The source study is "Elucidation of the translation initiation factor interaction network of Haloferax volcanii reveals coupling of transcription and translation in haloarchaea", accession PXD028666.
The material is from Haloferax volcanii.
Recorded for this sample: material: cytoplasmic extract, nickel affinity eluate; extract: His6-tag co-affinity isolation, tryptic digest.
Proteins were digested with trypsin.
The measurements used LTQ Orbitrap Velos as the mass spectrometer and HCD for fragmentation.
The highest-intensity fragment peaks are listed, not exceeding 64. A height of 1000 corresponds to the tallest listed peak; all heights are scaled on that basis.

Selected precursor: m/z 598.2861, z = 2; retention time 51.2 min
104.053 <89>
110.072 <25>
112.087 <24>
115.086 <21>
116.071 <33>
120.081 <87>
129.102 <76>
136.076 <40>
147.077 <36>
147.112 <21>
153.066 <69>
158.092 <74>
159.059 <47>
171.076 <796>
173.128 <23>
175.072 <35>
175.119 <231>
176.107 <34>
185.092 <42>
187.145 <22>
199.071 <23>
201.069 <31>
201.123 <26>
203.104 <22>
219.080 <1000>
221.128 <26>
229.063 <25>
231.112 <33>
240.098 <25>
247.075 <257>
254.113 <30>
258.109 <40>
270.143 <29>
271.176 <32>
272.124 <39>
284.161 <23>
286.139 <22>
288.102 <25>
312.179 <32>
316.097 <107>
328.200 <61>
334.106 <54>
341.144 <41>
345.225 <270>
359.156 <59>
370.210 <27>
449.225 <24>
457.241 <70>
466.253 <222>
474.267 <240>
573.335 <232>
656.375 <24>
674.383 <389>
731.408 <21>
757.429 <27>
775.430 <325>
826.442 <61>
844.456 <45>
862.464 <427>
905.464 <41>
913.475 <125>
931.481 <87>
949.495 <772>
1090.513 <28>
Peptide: DMSSTTVEGLR [99%]
Chemical formula: C47H82N14O20S | Monoisotopic mass: 1194.5551 Da | Precursor mass error: +2.2 ppm | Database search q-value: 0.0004 | Precursor neutral mass: 1194.558 Da | Order not fixed by the main ion series: D1-M2, G9-L10
Assigned peaks:
m/z 219.080: a2+
m/z 949.495: y9+
m/z 862.464: y8+
m/z 674.383: y6+
m/z 775.430: y7+
m/z 345.225: y3+
m/z 247.075: b2+
m/z 474.267: y4+
m/z 573.335: y5+
m/z 175.119: y1+
m/z 316.097: b3-H2O+
m/z 104.053: imm(M)
m/z 931.481: y9-H2O+
m/z 158.092: y1-NH3+
m/z 457.241: y4-NH3+
m/z 328.200: y3-NH3+
m/z 334.106: b3+
m/z 844.456: y8-H2O+
m/z 185.092: internal TT-H2O
m/z 147.077: internal SS-CO
m/z 175.072: internal SS
m/z 271.176: y2-NH3+
m/z 201.123: internal TV
m/z 229.063: b2-H2O+
m/z 656.375: y6-H2O+
m/z 112.087: imm(R-NH3)
m/z 173.128: internal TV-CO
m/z 203.104: internal TT
m/z 286.139: internal VEG